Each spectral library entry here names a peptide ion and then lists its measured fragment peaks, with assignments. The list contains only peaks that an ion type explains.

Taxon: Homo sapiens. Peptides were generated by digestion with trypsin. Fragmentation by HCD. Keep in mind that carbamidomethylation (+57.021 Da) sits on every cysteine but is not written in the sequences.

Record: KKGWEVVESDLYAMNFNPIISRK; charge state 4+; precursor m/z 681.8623
102.0553 8 immonium E
120.0811 100 immonium F
129.1024 35 b2^2
136.0758 41 immonium Y
147.1130 14 y1
159.0915 9 immonium W
183.1132 9 int. IS-18
183.1494 20 int. PI-28
201.1236 19 int. IS
207.1127 7 int. YA-28
211.1438 11 int. PI
229.1186 11 int. EV
235.1074 10 int. YA
244.1077 6 int. GW
246.0917 7 int. MN
262.1196 8 int. NF
357.2343 6 y6^2
390.2481 10 y3
503.3295 16 y4
629.3384 7 b5
645.8547 6 y11^2
713.4664 48 y6
727.3817 8 y12^2
728.4123 18 b6
827.5074 23 y7
974.5826 8 y8
1006.4940 11 b17^2
1088.6278 10 y9
1290.6874 6 y11
Certainty: very high, 99%

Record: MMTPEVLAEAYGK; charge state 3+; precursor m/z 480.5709
102.0558 26 immonium E
104.0534 22 immonium M
129.1025 45 y1-18
130.0866 34 y1-17
136.0762 61 immonium Y
147.1132 48 y1
157.1339 17 int. LA-28
171.1128 7 int. TP-28
173.0927 16 int. AE-28
183.0777 5 int. AE-18
185.1292 20 int. LA
186.1241 18 y2-18
187.1071 6 y2-17
199.1084 28 int. TP
201.0868 35 int. AE
204.1351 51 y2
227.1030 57 int. PE
235.0925 10 a2
263.0897 17 b2
272.1250 23 int. AEA
310.1414 7 int. TPE-18
326.1713 51 int. PEV
328.1509 25 int. TPE
364.1387 32 b3
367.1985 40 y3
438.2332 45 y4
549.2641 19 y5-18
567.2778 38 y5
572.2219 17 b5-18
590.2346 21 b5
638.3157 100 y6
671.2913 27 b6-18
689.3032 19 b6
751.4027 35 y7
Certainty: very high, 99%